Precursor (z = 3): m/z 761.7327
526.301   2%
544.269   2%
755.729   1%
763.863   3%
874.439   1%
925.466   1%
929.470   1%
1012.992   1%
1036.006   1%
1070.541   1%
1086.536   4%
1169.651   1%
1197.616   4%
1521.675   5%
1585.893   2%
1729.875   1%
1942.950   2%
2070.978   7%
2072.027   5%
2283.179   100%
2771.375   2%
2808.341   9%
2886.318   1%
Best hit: VLKDSLHEKFPDAGEDELLK, 60%
Precursor neutral mass: 2282.176 Da
Labelled peaks: precursor (2283.179) | y10 (1086.536) | y17 (1942.950) | precursor-18^3 (755.729) | y8 (874.439) | y18^2 (1036.006)

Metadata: Derived from Homo sapiens. Conditions of this sample: material: esophageal biopsy. Digestion protease: trypsin. MS instrument: timsTOF Pro 2.